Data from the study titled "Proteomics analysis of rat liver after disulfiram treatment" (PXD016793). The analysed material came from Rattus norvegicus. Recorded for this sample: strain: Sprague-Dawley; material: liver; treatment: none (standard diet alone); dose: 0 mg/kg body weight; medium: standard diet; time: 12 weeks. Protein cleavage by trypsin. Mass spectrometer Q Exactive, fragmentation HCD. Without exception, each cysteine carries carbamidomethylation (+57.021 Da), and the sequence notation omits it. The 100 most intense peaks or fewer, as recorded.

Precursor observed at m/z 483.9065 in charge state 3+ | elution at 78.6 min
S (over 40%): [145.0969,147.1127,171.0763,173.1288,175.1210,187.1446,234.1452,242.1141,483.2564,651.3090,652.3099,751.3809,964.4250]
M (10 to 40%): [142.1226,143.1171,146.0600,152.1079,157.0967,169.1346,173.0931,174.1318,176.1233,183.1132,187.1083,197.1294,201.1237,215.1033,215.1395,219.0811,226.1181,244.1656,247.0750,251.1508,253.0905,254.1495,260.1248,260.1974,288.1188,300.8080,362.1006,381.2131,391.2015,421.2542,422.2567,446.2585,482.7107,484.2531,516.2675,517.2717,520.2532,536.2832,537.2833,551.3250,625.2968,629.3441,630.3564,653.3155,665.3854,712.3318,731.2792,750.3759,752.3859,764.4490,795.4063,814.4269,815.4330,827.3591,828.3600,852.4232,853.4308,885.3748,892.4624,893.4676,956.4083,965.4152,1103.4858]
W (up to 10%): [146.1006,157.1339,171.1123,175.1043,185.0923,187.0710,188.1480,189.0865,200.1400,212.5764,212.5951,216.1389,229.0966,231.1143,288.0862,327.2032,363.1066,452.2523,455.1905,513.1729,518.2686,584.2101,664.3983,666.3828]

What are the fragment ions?
147.11: y1+ +K, 234.15: y2+ +S, 381.21: y3+ +F, 452.25: y4+ +A, 712.33: y6+ +ME, 827.36: y7+ +D, 964.43: y8+ +H, 625.30: y11++ +TAI, 201.12: b2+ +IS, 652.31: b12++, 183.11: b2-H2O+, 173.13: a2+, 242.11: STA-H2O internal, 260.12: STA internal, 513.17: HDME internal, 174.13: a2+ isotope, 828.36: y7+ isotope

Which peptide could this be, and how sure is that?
{"ISTAIHDMEAFSK": 0.99}

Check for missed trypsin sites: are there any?
There are none.